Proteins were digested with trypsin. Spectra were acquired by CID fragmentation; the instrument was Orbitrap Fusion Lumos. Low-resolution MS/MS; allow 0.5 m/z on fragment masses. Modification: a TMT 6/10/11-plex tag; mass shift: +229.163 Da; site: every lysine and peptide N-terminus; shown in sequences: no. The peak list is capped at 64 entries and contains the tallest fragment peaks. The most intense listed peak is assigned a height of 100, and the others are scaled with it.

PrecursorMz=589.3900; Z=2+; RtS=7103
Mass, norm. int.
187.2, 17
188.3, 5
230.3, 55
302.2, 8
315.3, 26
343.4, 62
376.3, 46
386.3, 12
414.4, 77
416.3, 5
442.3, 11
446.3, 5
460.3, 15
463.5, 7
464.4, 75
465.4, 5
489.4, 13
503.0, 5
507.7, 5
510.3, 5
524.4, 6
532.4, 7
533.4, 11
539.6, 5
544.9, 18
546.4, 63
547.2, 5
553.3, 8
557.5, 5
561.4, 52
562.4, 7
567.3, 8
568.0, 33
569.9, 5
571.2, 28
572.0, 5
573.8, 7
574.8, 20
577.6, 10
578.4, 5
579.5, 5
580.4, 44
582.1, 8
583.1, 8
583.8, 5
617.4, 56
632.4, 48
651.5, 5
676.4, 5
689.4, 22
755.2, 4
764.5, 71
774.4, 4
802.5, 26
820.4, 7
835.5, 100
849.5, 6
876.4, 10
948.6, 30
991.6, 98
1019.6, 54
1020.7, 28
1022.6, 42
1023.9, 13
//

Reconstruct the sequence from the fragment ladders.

Precursor m/z 589.3900, charge 2+, neutral mass 1176.765 Da.

y ladder, read from the C-terminal end, beginning with water plus a proton (19.018):
y1 376.3: +357.3 = K(+229.16)
y2 489.4: +113.1 = L/I
y3 546.4: +57.0 = G
y4 617.4: +71.0 = A
y5 764.5: +147.1 = F
y6 835.5: +71.0 = A
The last y ion falls 342.3 short of MH+, which corresponds to L/I with the terminal +229.16

b ions, from the N-terminus, starting at a proton (1.007):
b1 343.4: +342.4 = L/I with the terminal +229.16
b2 414.4: +71.0 = A
b3 561.4: +147.0 = F
b4 632.4: +71.0 = A
b5 689.4: +57.0 = G
b6 802.5: +113.1 = L/I
Last b ion to whole peptide (MH+, less water): 357.3 = K(+229.16)

The peptide matched here is LAFAGLK; its mass is calculated as 1176.764 Da. The masses do not tell L from I, so that choice is not read from the ladders.

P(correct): 0.99
Ions assigned: 835.5: y6, 414.4: b2, 764.5: y5, 546.4: y3, 343.4: b1, 617.4: y4, 561.4: b3, 632.4: b4, 376.3: y1, 580.4: precursor-H2O(2+), 802.5: b6, 315.3: a1, 689.4: b5, 489.4: y2, 386.3: a2, 533.4: a3, 562.4: b3 isotope